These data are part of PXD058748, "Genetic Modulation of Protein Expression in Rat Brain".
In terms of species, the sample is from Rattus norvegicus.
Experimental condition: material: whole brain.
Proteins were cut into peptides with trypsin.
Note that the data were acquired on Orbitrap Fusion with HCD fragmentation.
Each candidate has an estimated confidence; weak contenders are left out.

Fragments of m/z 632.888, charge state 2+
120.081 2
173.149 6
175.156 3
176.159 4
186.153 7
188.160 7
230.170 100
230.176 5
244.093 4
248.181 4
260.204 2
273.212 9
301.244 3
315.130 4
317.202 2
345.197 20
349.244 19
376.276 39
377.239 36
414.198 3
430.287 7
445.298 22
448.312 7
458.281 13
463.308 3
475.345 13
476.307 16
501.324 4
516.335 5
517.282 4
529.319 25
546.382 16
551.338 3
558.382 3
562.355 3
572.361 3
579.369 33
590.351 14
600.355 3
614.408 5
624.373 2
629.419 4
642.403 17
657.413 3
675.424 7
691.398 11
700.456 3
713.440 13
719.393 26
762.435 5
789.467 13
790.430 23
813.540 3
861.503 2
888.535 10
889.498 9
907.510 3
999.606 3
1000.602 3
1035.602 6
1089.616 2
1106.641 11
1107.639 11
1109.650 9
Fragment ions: 376.28 = y1; 475.35 = y2; 546.38 = y3; 675.42 = y4; 789.47 = y5; 888.54 = y6; 377.24 = b1; 476.31 = b2; 590.35 = b3; 719.39 = b4; 790.43 = b5; 889.50 = b6; 657.41 = y4-H2O; 349.24 = a1; 448.31 = a2; 562.36 = a3; 691.40 = a4; 762.44 = a5; 861.50 = a6; 624.37 = p-NH3 2+; 315.13 = internal NEA; 414.20 = internal VNEA; 120.08 = immonium F; 230.17 = tag ion
Sequences that fit:
  [TMT6plex]-FVNEAVK[TMT6plex] (0.99)
Mods: a TMT 6/10/11-plex tag on the N-terminus and a TMT 6/10/11-plex tag on K7; Protein: Rho guanine nucleotide exchange factor 11 (Arhgef11, Q9ES67); Residues: 927-933; Organism: Rattus norvegicus